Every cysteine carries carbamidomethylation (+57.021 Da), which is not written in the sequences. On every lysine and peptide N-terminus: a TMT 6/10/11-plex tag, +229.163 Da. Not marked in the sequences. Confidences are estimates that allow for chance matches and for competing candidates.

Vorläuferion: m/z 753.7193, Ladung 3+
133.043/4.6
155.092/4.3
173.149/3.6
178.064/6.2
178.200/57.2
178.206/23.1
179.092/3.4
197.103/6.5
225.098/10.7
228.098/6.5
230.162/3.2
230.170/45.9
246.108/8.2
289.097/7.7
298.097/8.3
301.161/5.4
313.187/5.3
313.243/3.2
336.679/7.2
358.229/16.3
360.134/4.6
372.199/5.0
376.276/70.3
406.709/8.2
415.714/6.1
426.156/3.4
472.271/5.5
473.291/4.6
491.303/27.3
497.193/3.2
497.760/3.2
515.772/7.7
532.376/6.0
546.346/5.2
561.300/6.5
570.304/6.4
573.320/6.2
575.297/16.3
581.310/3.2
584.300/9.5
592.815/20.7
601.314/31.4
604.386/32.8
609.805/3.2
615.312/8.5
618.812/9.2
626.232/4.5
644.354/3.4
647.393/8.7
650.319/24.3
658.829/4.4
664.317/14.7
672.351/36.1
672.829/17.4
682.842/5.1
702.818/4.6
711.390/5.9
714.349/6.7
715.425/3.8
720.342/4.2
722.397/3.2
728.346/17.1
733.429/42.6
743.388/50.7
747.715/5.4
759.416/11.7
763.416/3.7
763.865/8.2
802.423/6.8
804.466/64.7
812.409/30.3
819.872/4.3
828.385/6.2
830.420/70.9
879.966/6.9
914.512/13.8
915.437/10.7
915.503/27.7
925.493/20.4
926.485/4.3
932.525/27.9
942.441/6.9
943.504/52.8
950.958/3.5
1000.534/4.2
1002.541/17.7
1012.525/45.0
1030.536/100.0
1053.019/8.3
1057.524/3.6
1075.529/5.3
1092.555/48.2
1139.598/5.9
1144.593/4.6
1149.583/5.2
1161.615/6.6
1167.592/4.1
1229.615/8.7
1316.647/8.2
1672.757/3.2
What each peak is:
376.276  y1
491.303  y2
604.386  y3
733.429  y4
804.466  y5
932.525  y6
1092.555  y7
1229.615  y8
615.312  y8++
1316.647  y9
658.829  y9++
358.229  b1
472.271  b2
601.314  b3
672.351  b4
743.388  b5
830.420  b6
943.504  b7
1030.536  b8
1167.592  b9
584.300  b9++
664.317  b10++
728.346  b11++
763.865  b12++
828.385  b13++
942.441  b15++
473.291  y2-H2O
715.425  y4-H2O
914.512  y6-H2O
915.503  y6-NH3
1075.529  y7-NH3
650.319  y9-NH3++
812.409  b6-H2O
925.493  b7-H2O
926.485  b7-NH3
1012.525  b8-H2O
1149.583  b9-H2O
575.297  b9-H2O++
819.872  b13-NH3++
573.320  a3
644.354  a4
802.423  a6
1002.541  a8
1139.598  a9
747.715  prec-H2O+++
197.103  SH-CO internal
225.098  SH internal
289.097  CQ internal
298.097  HC internal
360.134  CQA internal
426.156  HCQ internal
497.193  HCQA internal
133.043  imm(C(cam))
230.170  cleaved tag
Proposed peptides:
#1 QNEAASLSHCQAELDK: very strong, 99%
Precursor error: -0.3 ppm
Share of listed intensity explained: 76%
Bond coverage: 15 of 15
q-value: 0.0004
Protein match: Guanylate-binding protein 7 (Gbp7, Q91Z40)
Taxon: Mus musculus

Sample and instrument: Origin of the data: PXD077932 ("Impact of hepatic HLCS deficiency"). The material is from Mus musculus. Sample conditions: run type: fraction series; material: liver; genotype: Hlcs floxed; time: 24 h fasted; tmt mix: eGFP-injected control and iCre-injected Hlcs liver knockout; fraction: 20. The digesting enzyme was trypsin. Instrument: Orbitrap Fusion Lumos, HCD.